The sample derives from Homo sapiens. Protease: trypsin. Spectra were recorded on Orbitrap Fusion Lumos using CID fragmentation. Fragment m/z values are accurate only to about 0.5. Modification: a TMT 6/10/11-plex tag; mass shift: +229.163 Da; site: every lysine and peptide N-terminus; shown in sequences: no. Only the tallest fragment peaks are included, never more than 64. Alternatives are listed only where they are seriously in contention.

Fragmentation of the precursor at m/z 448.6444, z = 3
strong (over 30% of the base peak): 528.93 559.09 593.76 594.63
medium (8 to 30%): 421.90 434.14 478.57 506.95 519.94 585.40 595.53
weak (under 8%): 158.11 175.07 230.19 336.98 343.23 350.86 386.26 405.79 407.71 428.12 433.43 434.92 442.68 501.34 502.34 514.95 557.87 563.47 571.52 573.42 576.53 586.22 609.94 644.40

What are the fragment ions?
mz,ion
175.07,y1
573.42,y5
501.34,y7²⁺
350.86,b2²⁺
386.26,b3²⁺
421.90,b4²⁺
478.57,b5²⁺
528.93,b6²⁺
585.40,b7²⁺
519.94,b6-H2O²⁺
576.53,b7-H2O²⁺
442.68,parent-H2O³⁺

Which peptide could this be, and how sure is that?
{"LKAAITIR": 0.99}

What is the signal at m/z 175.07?
Assignment for m/z 175.07: y1, i.e. the last residue (R), charge 1+.

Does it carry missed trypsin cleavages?
1; cleavage was missed after K2.

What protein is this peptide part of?
ATP-binding cassette sub-family E member 1 (ABCE1, P61221), residues 253 to 260.

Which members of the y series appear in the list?
y1, y5 and y7.